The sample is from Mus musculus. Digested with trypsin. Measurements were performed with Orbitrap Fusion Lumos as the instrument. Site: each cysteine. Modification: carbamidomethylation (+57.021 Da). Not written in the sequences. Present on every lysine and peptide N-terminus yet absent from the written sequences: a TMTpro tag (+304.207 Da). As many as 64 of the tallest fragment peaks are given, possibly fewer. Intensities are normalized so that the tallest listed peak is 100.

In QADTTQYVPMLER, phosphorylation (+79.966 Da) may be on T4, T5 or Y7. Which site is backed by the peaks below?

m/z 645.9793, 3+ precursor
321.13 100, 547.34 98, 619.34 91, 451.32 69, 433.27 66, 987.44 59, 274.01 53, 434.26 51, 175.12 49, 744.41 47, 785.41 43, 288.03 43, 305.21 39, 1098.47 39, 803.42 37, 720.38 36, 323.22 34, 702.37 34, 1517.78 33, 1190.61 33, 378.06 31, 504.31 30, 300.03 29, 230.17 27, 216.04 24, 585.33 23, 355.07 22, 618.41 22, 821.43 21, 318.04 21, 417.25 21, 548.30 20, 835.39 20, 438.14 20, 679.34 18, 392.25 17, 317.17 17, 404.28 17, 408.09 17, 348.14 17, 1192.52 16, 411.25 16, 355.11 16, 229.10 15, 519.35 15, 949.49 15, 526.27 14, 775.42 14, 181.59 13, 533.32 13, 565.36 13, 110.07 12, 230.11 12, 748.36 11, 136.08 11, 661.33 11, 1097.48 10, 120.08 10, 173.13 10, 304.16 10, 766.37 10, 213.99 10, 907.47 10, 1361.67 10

QADTTQY[Phospho]VPMLER, modified at Y7. The observation of b5 at 821.43, b6 at 949.49 and y7 at 987.44 is consistent with Y7 and inconsistent with T5. A modification at Y7 accounts for b4 at 720.38, b5 at 821.43 and y7 at 987.44, whereas one at T4 does not.

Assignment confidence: 99%
Fragment matches: 175.12 -> y1, 304.16 -> y2, 417.25 -> y3, 744.41 -> y6, 987.44 -> y7, 433.27 -> b1, 504.31 -> b2, 619.34 -> b3, 720.38 -> b4, 821.43 -> b5, 949.49 -> b6, 1192.52 -> b7, 1097.48 -> y8-H2O, 1098.47 -> y8-NH3, 702.37 -> b4-H2O, 803.42 -> b5-H2O, 136.08 -> Y immonium, 216.04 -> Y(ph) immonium, 305.21 -> intact tag